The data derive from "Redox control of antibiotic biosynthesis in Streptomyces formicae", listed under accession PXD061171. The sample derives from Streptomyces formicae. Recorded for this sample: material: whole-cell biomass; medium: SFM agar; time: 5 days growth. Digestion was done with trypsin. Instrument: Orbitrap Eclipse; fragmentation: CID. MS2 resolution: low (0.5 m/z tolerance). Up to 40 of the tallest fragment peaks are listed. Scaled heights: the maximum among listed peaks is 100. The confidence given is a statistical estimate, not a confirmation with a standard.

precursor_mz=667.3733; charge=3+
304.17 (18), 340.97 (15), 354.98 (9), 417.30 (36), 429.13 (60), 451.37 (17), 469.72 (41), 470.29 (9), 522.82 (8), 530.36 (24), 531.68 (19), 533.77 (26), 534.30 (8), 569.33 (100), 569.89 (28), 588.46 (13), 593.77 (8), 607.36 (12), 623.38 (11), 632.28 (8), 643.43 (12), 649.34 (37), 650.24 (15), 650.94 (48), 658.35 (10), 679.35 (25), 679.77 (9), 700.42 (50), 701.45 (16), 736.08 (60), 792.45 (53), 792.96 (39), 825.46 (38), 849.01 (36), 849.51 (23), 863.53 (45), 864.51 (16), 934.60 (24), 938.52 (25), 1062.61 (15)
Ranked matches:
#1 [+304.2071]-LDEYIQAYGLLLER (confident, 99%)
Formula: C86[13C]7H147N19[15N]2O27
Calculated mass: 1999.0951 Da
Error: +1.5 ppm
Explained intensity: 61%
Backbone bonds with an ion: 9 of 13
From protein: AAA+ ATPase domain-containing protein (KY5_5107c, A0A291QFB1)
Order not fixed by the main ion series: L1-Y4, E13-R14
Explained peaks:
304.17 18 y2
340.97 15 unknown
354.98 9 unknown
417.30 36 y3
429.13 60 unknown
451.37 17 unknown
469.72 41 unknown
470.29 9 unknown
522.82 8 y9-H2O++
530.36 24 y4
531.68 19 y9++
533.77 26 b6++
534.30 8 unknown
569.33 100 b7++
569.89 28 unknown
588.46 13 y10++
593.77 8 unknown
607.36 12 unknown
623.38 11 unknown
632.28 8 unknown
643.43 12 y5
649.34 37 unknown
650.24 15 unknown
650.94 48 b8++
658.35 10 unknown
679.35 25 b9++
679.77 9 unknown
700.42 50 y6
701.45 16 y6 13C
736.08 60 b10++
792.45 53 unknown
792.96 39 unknown
825.46 38 b4
849.01 36 b12++
849.51 23 unknown
863.53 45 y7
864.51 16 y7 13C
934.60 24 y8
938.52 25 b5
1062.61 15 y9